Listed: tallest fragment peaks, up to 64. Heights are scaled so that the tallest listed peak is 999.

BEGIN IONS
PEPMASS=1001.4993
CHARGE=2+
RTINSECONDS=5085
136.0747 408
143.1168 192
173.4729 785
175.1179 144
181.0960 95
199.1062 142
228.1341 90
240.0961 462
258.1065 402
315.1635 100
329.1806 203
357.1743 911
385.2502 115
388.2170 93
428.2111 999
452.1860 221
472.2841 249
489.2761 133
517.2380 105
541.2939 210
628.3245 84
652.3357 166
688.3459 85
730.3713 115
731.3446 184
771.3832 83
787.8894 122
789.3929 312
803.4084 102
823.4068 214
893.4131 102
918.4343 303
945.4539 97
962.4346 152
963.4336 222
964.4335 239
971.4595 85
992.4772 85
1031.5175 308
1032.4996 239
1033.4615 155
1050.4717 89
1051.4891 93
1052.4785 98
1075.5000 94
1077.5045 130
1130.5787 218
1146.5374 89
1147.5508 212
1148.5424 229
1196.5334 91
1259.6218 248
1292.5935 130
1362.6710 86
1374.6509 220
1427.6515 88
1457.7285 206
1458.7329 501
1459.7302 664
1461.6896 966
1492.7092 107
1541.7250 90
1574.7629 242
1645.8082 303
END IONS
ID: (ac)-ASGVAISDEVIEHYNSIR - high
Modified residues: acetylation on the N-terminus
Calculated mass: 2000.9803 Da
Precursor mass error: +1.9 ppm
Share of listed intensity explained: 56%
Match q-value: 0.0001
Observed mass: 2000.984 Da
Residues the ladder does not order: A1-G3, N15-I17
Assignments: 136.0747 [imm(Y)] | 175.1179 [y1] | 228.1341 [internal-GVA] | 240.0961 [b3-H2O] | 258.1065 [b3] | 315.1635 [internal-NSI] | 329.1806 [a4] | 357.1743 [b4] | 428.2111 [b5] | 489.2761 [y4] | 541.2939 [b6] | 628.3245 [b7] | 652.3357 [y5] | 731.3446 [y12(2+)] | 771.3832 [y6-H2O] | 787.8894 [y13(2+)] | 789.3929 [y6] | 823.4068 [y14(2+)] | 918.4343 [y7] | 971.4595 [b10] | 992.4772 [p-H2O(2+)] | 1031.5175 [y8] | 1130.5787 [y9] | 1259.6218 [y10] | 1374.6509 [y11] | 1461.6896 [y12] | 1574.7629 [y13] | 1645.8082 [y14]

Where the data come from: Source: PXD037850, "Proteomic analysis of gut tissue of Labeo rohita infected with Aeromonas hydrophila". Sample from Labeo rohita. Recorded for this sample: material: intestine tissue; treatment: vehicle (PBS injection); time: 48 hours post infection. Protein cleavage by trypsin. Note that the data were acquired on Orbitrap Fusion with HCD fragmentation.